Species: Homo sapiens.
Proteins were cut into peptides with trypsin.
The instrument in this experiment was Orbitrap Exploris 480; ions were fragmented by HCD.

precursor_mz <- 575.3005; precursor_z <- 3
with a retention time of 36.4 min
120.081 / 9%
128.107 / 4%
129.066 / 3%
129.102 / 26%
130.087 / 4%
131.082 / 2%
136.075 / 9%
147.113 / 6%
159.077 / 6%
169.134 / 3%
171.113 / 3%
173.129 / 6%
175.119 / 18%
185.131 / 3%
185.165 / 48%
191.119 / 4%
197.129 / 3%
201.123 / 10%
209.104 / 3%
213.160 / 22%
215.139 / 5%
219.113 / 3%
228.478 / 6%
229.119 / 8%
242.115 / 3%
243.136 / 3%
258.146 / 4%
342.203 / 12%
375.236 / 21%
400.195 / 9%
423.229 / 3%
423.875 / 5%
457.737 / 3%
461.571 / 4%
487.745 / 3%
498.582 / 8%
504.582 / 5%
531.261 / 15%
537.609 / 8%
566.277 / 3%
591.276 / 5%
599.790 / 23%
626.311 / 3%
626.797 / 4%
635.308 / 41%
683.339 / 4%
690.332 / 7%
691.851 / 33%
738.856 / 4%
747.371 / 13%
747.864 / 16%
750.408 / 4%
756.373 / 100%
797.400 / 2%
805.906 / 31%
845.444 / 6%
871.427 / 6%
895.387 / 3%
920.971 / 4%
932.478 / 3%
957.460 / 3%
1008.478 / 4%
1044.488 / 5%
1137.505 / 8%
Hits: {"IVELAHSGARPCDISR": 0.99}
Modified residues: none; Theoretical neutral mass: 1722.8835 Da; Error: -2.2 ppm; Bonds covered: 9 of 15; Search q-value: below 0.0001; From protein: Paired box protein Pax-6 (PAX6, P26367); Protein positions: 29-44
Ions assigned:
y1: 175.119
y3: 375.236
y9++: 487.745
y10++: 531.261
y11++: 599.790
y12++: 635.308
y13++: 691.851
y13+++: 461.571
y14++: 756.373
y14+++: 504.582
y15++: 805.906
y15+++: 537.609
b2: 213.160
b3: 342.203
b7: 750.408
y9-NH3: 957.460
y10-NH3: 1044.488
y11-NH3++: 591.276
y12-NH3++: 626.797
y13-NH3++: 683.339
y14-H2O++: 747.371
y14-NH3++: 747.864
y15-NH3++: 797.400
a2: 185.165
int. GA: 129.066
int. IS-CO: 173.129
int. IS: 201.123
int. AH: 209.104
int. VE: 229.119